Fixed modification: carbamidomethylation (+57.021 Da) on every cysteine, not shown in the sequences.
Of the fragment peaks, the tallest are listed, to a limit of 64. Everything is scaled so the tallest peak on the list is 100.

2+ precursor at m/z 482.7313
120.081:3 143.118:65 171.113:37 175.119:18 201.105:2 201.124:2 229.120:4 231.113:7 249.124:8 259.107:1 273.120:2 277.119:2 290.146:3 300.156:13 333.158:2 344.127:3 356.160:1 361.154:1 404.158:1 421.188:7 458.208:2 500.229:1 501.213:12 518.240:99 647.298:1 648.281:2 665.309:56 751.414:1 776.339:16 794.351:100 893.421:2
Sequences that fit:
1. AVEFPMDR (99%)
Modifications: none | Chemical formula: C42H65N11O13S | Calculated monoisotopic mass: 963.4484 Da | Error: -0.4 ppm | Matched intensity: 97% | Bonds covered: 7 of 7 | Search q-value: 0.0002 | Residues whose order the peaks leave open: none
Ion assignments:
120.081 3 imm F
143.118 65 a2
171.113 37 b2
175.119 18 y1
201.105 2 n/a
201.124 2 int(VE-CO)
229.120 4 int(VE)
231.113 7 n/a
249.124 8 int(EF-CO)
259.107 1 int(EF-H2O)
273.120 2 y2-NH3
277.119 2 int(EF)
290.146 3 y2
300.156 13 b3
333.158 2 y5^2
344.127 3 int(PMD)
356.160 1 n/a
361.154 1 n/a
404.158 1 y3-NH3
421.188 7 y3
458.208 2 n/a
500.229 1 y4-H2O
501.213 12 y4-NH3
518.240 99 y4
647.298 1 y5-H2O
648.281 2 y5-NH3
665.309 56 y5
751.414 1 n/a
776.339 16 y6-H2O
794.351 100 y6
893.421 2 y7

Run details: Species listed for the study: Spodoptera frugiperda and Trichoplusia ni. Recorded for this sample: strain: High Five; material: cells; extract: tryptic peptides, high pH reversed-phase prefractionated; method: MaxQuant Andromeda peak list, HCD FTMS. Protease: trypsin. Charge deconvolution was applied to those fragments whose charge was readable.